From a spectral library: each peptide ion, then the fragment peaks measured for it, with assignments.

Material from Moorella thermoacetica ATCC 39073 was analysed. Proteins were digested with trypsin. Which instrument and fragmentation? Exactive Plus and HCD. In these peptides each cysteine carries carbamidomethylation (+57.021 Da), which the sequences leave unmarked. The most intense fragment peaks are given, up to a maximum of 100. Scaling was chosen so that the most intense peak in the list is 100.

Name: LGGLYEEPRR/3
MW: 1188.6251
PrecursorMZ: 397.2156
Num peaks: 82
84.045 2 E-H2O immonium
84.081 4
86.097 100 L/I immonium
97.347 2
102.056 1 E immonium
110.072 3
112.087 5 R-NH3 immonium
115.087 2
120.081 6
129.102 5
130.086 2
136.076 20 Y immonium
143.118 12 a2
147.113 2
155.118 3
157.134 3
158.093 2 y1-NH3
166.086 34
171.113 8 b2
175.119 24 y1
183.113 6
185.129 4
185.165 1
199.181 1
200.140 1 a3
214.640 11 y3^2
219.116 2
228.134 9 b3
230.084 4
235.144 1
239.176 1
246.155 2
247.111 7
249.160 2 internal LY-CO
254.160 2 internal PR
260.106 1
265.117 2 internal YE-CO
270.155 2 y4-H2O^2
271.178 1
272.171 3
277.156 1 internal LY
279.163 6 y4^2
284.197 2
288.203 2
293.115 4 internal YE
315.673 8
319.163 2
343.681 2 y5^2
346.178 1
347.671 3
363.204 2
365.207 17
411.246 5 y3-NH3
416.704 2 y6-NH3^2
425.214 14 y6^2
428.273 8 y3
431.208 1
448.233 11
481.757 5 y7^2
493.251 1
497.280 1
510.267 19 y8^2
520.238 1
529.771 2 y9-H2O^2
530.270 2 y9-NH3^2
538.778 75 y9^2
547.302 36
557.307 4
603.314 1
608.282 1
626.328 1
630.339 13
649.288 1
658.332 2
669.330 7 y5-NH3
686.359 3 y5
694.337 12
807.403 1
832.396 5 y6-NH3
849.420 3 y6
902.435 2
920.449 3
Probability correct: 99%

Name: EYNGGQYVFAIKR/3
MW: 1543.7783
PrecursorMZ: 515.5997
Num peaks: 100
107.049 5
110.071 18
112.087 6 R-NH3 immonium
115.087 11
120.081 54 F immonium
127.086 6
129.065 7
129.102 84
130.065 6
130.086 13
136.076 100 Y immonium
143.118 32
147.113 27
155.081 5
157.133 19
158.092 9 y1-NH3
159.091 7
171.112 37
172.071 8
173.128 5
175.119 56 y1
183.148 9
185.128 10
186.087 8
196.144 37
197.128 6
199.180 25
200.139 11 y3-NH3^2
201.123 11
202.086 7
212.066 7
219.113 5
219.148 9
224.139 19
226.119 8
226.154 23
229.093 8 internal NGG
233.092 6
235.118 11
235.144 10
239.176 7
242.185 5
243.108 9 internal GGQ
244.165 97
246.155 14
247.107 66
259.109 6
263.138 8
265.118 31 a2
275.102 10 b2-H2O
284.197 12
288.202 7
295.175 5
303.214 11 y2
317.705 12 y5^2
340.123 7
367.237 7 y6^2
389.144 10 b3-H2O
403.215 8
416.298 9 y3
437.250 7
448.771 12 y7^2
458.165 12
465.250 5
471.305 5
474.267 14
486.160 7
487.335 27 y4
503.180 6
503.797 8
504.292 10
506.768 5
541.311 8 y9^2
545.304 7
557.276 8
562.298 28
566.294 6
569.822 14 y10^2
589.291 10
609.818 8
618.329 12 y11-NH3^2
626.840 6 y11^2
633.789 10
634.301 5
634.402 68 y5
663.347 11
692.335 7
708.367 7 y12^2
733.470 32 y6
734.484 8
736.359 8
791.401 14
802.378 7
805.436 17
807.398 29
896.534 26 y7
906.426 20
1019.514 14
1132.599 5
1149.583 5
Probability correct: 99%

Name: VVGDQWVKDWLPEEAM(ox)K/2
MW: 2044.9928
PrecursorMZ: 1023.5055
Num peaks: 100
147.112 14 y1
159.091 4 W immonium
171.112 8
171.149 26 a2
175.119 26
185.128 4
185.164 6
199.107 4 internal PE-CO
199.144 21 b2
201.123 4
226.118 6
227.102 9 internal PE
228.134 7
230.149 8 y2-CH4SO
270.181 4
272.125 4 internal VGD
285.156 6
294.148 25 y2
299.171 6
301.114 10 internal GDQ
301.186 14 y3-CH4SO
356.144 14 internal PEE
365.185 27 y3
371.192 8 b4
388.218 4
397.185 7
400.181 9 internal VGDQ
427.182 11 internal PEEA
430.229 10 y4-CH4SO
456.232 9
487.192 10 internal GDQW
494.229 19 y4
499.251 15 b5
510.219 4
543.289 7 internal KDWL
574.217 4 internal PEEAM(ox)
586.261 20
607.318 7
640.313 11
656.324 79 y6-CH4SO
667.323 8 b6-H2O
674.382 12
685.329 37 b6
702.309 7 y6-H2O
720.321 100 y6
721.316 13
739.381 9
756.393 7
769.411 14 y7-CH4SO
784.400 26 b7
794.402 8
797.897 9
806.407 4 y13-CH4SO^2
828.433 7
830.397 7
833.408 17 y7
838.410 8 y13^2
861.432 4
892.440 17 y15-CH4SO^2
924.434 11 y15^2
941.969 7
955.484 11 y8-CH4SO
966.451 14
969.469 7
991.502 82 precursor-CH4SO^2
1005.496 6
1014.499 10 precursor-H2O^2
1019.481 12 y8
1027.522 20 b9
1051.507 13
1070.509 17 y9-CH4SO
1128.551 10
1134.513 23 y9
1180.544 21
1185.604 4 a10
1197.598 7
1198.613 27 y10-CH4SO
1199.593 9
1213.606 19 b10
1214.585 9
1262.605 26 y10
1268.540 9
1279.612 12
1280.644 6
1297.672 17 y11-CH4SO
1298.701 12
1326.681 43 b11
1350.642 9
1361.687 13 y11
1362.663 4
1399.654 8
1400.649 8
1483.742 11
1512.735 7
1547.760 12 y12
1548.760 20 y12 13C
1605.759 15
1681.814 4 b14
1733.818 4
1734.845 7 b15-H2O
Probability correct: 99%

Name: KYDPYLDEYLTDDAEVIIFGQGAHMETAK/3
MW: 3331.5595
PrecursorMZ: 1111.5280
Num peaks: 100
319.197 11 y3
332.108 5 internal TDD
407.191 30 b3
448.237 6 y4
489.231 7 internal DPYL
515.241 12 y10^2
579.281 15 y5
588.776 22 y11^2
592.870 6
627.143 6
648.404 5
654.660 11
654.906 13
667.308 12 b5
682.424 6
682.671 26
682.923 7
701.851 12 y13^2
710.442 15
710.689 10
716.338 23 y6
716.943 10
717.202 6
721.701 5
737.958 7
738.456 16
744.712 18
744.953 9
751.216 6
765.969 14
772.226 13
772.477 13
780.391 36 b6
781.384 12
787.372 6 y7
800.245 14
800.492 12
806.496 12
806.760 5
816.351 13 b13^2
834.520 6
834.762 9
844.396 39 y8
851.872 14 b14^2
852.363 17
855.774 5
856.027 6
862.032 6
862.282 5
895.421 13 b7
896.406 6
896.560 9
907.388 5 b15-H2O^2
916.402 38 b15^2
955.437 12 y9-NH3
957.422 6 b16-NH3^2
965.928 12 b16^2
966.434 18 b16^2 13C
972.450 11 y9
1006.118 11
1024.458 20 b8
1026.864 6
1027.142 12
1027.384 13
1029.472 79 y10
1048.149 12
1048.402 32
1048.652 19
1069.157 19
1069.409 22
1069.655 52
1069.908 43
1090.420 17
1090.668 43
1090.923 57
1102.557 6
1103.921 5
1107.657 11
1108.177 6
1108.433 11
1158.538 10 y11-H2O
1159.528 12 y11-NH3
1176.540 100 y11
1187.528 13 b9
1272.591 7 y12-NH3
1289.627 64 y12
1300.599 22 b10
1369.168 14
1401.649 6 b11
1402.707 43 y13
1425.597 9
1501.774 13 y14
1516.685 6 b12
1517.707 12
1631.744 6
1702.779 12
1831.782 15 b15
1832.772 22 b15 13C
1930.846 18 b16
2044.930 10
Probability correct: 99%

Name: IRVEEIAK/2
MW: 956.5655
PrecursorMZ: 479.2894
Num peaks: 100
70.066 49
72.082 36 V immonium
74.061 7
84.045 13 E-H2O immonium
84.081 57 K-NH3 immonium
86.097 100 L/I immonium
101.017 3
101.071 7
101.108 5 K immonium
102.055 10 E immonium
104.053 5
110.072 32
112.087 7 R-NH3 immonium
113.071 3
115.087 5
116.071 3
120.081 16
129.066 5
129.102 87 y1-H2O
130.086 45 y1-NH3
136.076 36
143.118 19
147.113 71 y1
157.133 16
158.092 6
166.061 5
173.128 4
175.119 28
177.102 3
183.113 4
185.128 8
188.139 8
198.059 4
199.071 7
200.139 10 y2-H2O
201.124 10 y2-NH3
212.104 3
217.081 5
218.150 36 y2
226.155 3
229.116 4
230.059 14
234.124 3
235.144 37
237.134 3
244.093 4
244.165 15
246.156 9
251.150 12
253.165 6 b2-NH3
258.054 18
263.139 17
270.193 3 b2
289.674 6
293.112 4
299.172 3
302.153 6
314.177 5 b5^2
331.234 7 y3
345.671 3
358.164 3
362.135 3
366.175 5
368.203 5
380.144 11
387.097 5
401.214 5
429.209 4
435.237 4
437.720 12
446.725 5
451.244 3
451.574 7
453.294 4
465.247 3
466.240 12
469.714 6
470.782 4
481.288 16
498.307 8 b4
500.285 4
500.762 5
557.303 5
571.355 16
599.350 8 a5
603.300 3
627.346 61 b5
659.328 13
688.387 4 y6
690.336 4
700.405 4
701.383 3
712.437 11 a6
714.335 4
740.429 36 b6
772.428 3
783.472 16 a7
811.466 28 b7
829.479 5
858.427 4
Probability correct: 99%

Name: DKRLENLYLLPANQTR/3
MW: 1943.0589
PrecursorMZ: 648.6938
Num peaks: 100
136.076 22 Y immonium
141.102 3
143.118 9
147.113 5
157.133 6
159.092 2
169.097 3
171.113 6
171.149 8
173.128 32
175.119 14 y1
185.128 3
185.165 3
197.129 2
199.144 6
199.180 5
200.139 5
201.087 3
201.123 36
204.134 2
209.103 5
215.138 2
226.118 3 b2-H2O
227.175 3
228.133 3
242.150 5
249.159 6
255.169 2
277.154 4
283.140 2 internal PAN
300.191 17
314.171 3
343.682 22 y6^2
353.218 2
364.164 11
371.229 2
393.224 3
399.261 3
400.223 3
412.734 2
421.248 6
426.732 3 b7-NH3^2
435.244 5 b7^2
445.256 2
458.310 3
469.277 3
477.790 6
491.787 6
494.268 5
498.211 3
502.779 15
506.312 2
508.266 3 b8-NH3^2
516.777 9 b8^2
518.268 6 y4
550.240 4
550.813 5
559.320 10
573.318 8 b9^2
574.304 2
589.305 10 y5
607.265 9
615.289 12
639.324 3
642.354 4 b5
669.328 5 y6-NH3
671.325 2
686.357 100 y6
688.350 2
701.308 2
715.340 3
732.363 2
737.355 4
751.834 4
756.403 4 b6
764.352 3
770.323 5
799.442 14 y7
801.459 3
807.354 2
827.348 22
841.494 3 a7
851.423 4
851.881 3
869.484 9 b7
870.498 4
886.903 3
898.383 27
912.524 13 y8
916.480 3
982.580 4
997.454 16
1017.537 4
1032.548 9 b8
1075.590 3 y9
1096.521 14
1117.638 5 a9
1145.631 12 b9
1230.726 3 a10
1258.716 5 b10
Probability correct: 99%